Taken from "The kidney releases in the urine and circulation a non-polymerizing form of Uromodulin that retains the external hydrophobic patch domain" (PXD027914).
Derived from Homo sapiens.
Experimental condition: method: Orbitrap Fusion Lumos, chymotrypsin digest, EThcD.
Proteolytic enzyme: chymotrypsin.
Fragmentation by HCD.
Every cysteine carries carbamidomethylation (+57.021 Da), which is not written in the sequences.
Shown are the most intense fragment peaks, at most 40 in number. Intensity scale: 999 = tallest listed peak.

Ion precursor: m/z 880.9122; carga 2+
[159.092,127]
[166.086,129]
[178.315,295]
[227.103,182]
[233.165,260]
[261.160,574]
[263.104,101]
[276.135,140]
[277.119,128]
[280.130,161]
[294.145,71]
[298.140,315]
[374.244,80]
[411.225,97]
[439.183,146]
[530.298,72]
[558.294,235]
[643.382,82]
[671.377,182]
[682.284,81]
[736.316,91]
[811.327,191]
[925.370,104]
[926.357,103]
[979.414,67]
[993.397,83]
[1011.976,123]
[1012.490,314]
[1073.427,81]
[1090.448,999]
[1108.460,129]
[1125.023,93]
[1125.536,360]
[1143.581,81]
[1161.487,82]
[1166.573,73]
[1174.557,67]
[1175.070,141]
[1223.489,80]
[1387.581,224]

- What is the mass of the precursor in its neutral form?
  It comes to 1759.810 Da, via (m/z − 1.00728) × 2.

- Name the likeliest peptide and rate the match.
  LFIPEAPPEDGWENF
Chance of being right: 99%
Could also be: none in contention

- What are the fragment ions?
  166.09: y1; 280.13: y2; 993.40: y8; 1090.45: y9; 1161.49: y10; 1387.58: y12; 261.16: b2; 374.24: b3; 671.38: b6; 1166.57: b11; 263.10: y2-NH3; 1073.43: y9-NH3; 233.17: a2; 643.38: a6; 227.10: int PE; 298.14: int PEA; 411.23: int IPEA; 439.18: int PPED; 682.28: int PPEDGW; 159.09: imm W

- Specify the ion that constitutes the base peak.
  m/z 1090.448 is identified as y9, representing the last 9 residues (PPEDGWENF), charge 1+.

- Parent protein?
  ATP-dependent 6-phosphofructokinase, liver type (PFKL, P17858), residues 228 to 242.